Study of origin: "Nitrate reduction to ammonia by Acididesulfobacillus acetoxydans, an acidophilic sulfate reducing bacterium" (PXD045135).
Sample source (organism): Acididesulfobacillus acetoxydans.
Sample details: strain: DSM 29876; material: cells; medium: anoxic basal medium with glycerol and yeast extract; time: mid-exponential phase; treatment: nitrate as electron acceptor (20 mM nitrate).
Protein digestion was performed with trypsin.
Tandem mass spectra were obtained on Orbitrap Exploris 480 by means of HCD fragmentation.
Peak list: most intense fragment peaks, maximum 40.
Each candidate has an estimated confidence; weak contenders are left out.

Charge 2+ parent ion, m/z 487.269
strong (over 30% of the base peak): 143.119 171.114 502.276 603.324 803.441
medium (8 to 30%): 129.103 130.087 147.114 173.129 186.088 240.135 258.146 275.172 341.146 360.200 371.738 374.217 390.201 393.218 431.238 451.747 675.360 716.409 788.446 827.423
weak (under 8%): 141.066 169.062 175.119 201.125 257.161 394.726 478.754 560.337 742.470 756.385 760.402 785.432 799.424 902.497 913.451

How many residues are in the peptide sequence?
8 residues.

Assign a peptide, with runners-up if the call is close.
ANIDRWAK (almost certain)

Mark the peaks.
* 147.114 = y1
* 560.337 = y4
* 675.360 = y5
* 788.446 = y6
* 394.726 = y6 2+
* 902.497 = y7
* 451.747 = y7 2+
* 186.088 = b2
* 756.385 = b6
* 827.423 = b7
* 129.103 = y1-H2O
* 130.087 = y1-NH3
* 201.125 = y2-NH3
* 169.062 = b2-NH3
* 799.424 = a7
* 478.754 = precursor-NH3 2+
Probably mixed in: AVSLTAAGQR [z=2] - b2 171.114, y1 175.119, b3 258.146, y3 360.200, y4 431.238, y5 502.276, y6 603.324, y7 716.409, y8 803.441